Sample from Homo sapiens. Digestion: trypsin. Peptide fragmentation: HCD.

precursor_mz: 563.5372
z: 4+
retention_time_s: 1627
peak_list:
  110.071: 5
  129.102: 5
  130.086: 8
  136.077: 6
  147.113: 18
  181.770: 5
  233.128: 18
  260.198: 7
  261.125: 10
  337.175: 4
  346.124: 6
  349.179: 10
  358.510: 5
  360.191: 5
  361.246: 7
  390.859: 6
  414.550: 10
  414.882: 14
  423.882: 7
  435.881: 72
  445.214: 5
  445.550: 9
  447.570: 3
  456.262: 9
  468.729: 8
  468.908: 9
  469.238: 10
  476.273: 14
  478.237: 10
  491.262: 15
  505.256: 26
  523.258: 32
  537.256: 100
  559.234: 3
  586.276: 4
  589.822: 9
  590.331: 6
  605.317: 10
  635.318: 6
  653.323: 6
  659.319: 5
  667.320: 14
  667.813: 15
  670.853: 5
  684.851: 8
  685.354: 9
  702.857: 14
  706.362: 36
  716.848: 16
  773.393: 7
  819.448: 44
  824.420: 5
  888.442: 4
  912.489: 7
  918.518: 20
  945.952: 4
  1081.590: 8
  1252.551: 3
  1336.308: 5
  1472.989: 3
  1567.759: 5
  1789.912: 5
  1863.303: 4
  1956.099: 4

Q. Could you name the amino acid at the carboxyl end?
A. The residue is lysine (K).

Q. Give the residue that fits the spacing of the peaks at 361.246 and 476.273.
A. The distance between the peaks is 115.027, which fits the residue mass of aspartate (D), 115.027.

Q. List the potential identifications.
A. FRNM[Oxidation]RSQHPYVLTEDTLK
Conf.: 0.99

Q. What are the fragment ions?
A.
immonium H 110.071
y1-H2O 129.102
y1-NH3 130.086
immonium Y 136.077
y1 147.113
int PY-CO 233.128
y2 260.198
int PY 261.125
int TED 346.124
b8+++ 358.510
int PYV 360.191
y3 361.246
b9+++ 390.859
b10+++ 445.214
b7++ 468.729
y4 476.273
b11+++ 478.237
b8++ 537.256
y10++ 589.822
y5 605.317
b10++ 667.320
y6 706.362
b11++ 716.848
b12++ 773.393
y7 819.448
b14++ 888.442
y8 918.518
b15++ 945.952
y9 1081.590

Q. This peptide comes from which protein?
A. Collagen alpha-3(VI) chain (COL6A3, P12111), residues 1914 to 1931.